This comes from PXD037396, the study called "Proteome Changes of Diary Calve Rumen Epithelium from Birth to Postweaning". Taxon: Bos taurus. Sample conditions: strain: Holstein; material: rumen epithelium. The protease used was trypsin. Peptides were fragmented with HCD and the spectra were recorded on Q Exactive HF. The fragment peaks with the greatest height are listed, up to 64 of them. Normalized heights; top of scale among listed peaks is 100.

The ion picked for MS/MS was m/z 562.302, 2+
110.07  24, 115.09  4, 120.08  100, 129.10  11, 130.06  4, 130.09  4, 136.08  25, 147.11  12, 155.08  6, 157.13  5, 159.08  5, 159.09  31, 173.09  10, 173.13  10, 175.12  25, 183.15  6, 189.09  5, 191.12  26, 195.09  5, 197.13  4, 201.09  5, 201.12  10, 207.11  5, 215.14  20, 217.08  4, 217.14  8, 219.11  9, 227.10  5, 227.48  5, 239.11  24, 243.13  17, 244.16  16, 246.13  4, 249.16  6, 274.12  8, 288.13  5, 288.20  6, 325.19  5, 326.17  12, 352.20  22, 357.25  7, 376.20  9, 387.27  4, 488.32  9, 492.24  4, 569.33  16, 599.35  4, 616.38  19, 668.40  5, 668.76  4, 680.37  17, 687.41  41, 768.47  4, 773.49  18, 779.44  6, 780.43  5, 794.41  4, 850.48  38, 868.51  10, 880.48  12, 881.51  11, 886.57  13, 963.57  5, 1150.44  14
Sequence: C[+57.0215]IYAQTVLR, 0.99
Modified residues: carbamidomethylation on C1 | Elemental formula: C49H82N14O14S | Intensity explained: 24% | Backbone bonds with an ion: 8 of 8 | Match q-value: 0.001 | Measured neutral mass: 1122.589 Da | Cleavage: one end was not made by the enzyme | Residues the ladder does not order: none
Peak annotations:
110.07  24 = unassigned, 115.09  4 = unassigned, 120.08  100 = unassigned, 129.10  11 = unassigned, 130.06  4 = unassigned, 130.09  4 = unassigned, 136.08  25 = immonium Y, 147.11  12 = unassigned, 155.08  6 = unassigned, 157.13  5 = unassigned, 159.08  5 = unassigned, 159.09  31 = unassigned, 173.09  10 = unassigned, 173.13  10 = unassigned, 175.12  25 = y1+, 183.15  6 = unassigned, 189.09  5 = unassigned, 191.12  26 = unassigned, 195.09  5 = unassigned, 197.13  4 = unassigned, 201.09  5 = unassigned, 201.12  10 = unassigned, 207.11  5 = unassigned, 215.14  20 = unassigned, 217.08  4 = unassigned, 217.14  8 = unassigned, 219.11  9 = unassigned, 227.10  5 = unassigned, 227.48  5 = unassigned, 239.11  24 = unassigned, 243.13  17 = unassigned, 244.16  16 = unassigned, 246.13  4 = a2+, 249.16  6 = unassigned, 274.12  8 = b2+, 288.13  5 = unassigned, 288.20  6 = y2+, 325.19  5 = unassigned, 326.17  12 = unassigned, 352.20  22 = unassigned, 357.25  7 = unassigned, 376.20  9 = unassigned, 387.27  4 = y3+, 488.32  9 = y4+, 492.24  4 = unassigned, 569.33  16 = unassigned, 599.35  4 = y5-NH3+, 616.38  19 = y5+, 668.40  5 = unassigned, 668.76  4 = unassigned, 680.37  17 = unassigned, 687.41  41 = y6+, 768.47  4 = unassigned, 773.49  18 = unassigned, 779.44  6 = unassigned, 780.43  5 = unassigned, 794.41  4 = unassigned, 850.48  38 = y7+, 868.51  10 = unassigned, 880.48  12 = unassigned, 881.51  11 = unassigned, 886.57  13 = unassigned, 963.57  5 = y8+, 1150.44  14 = unassigned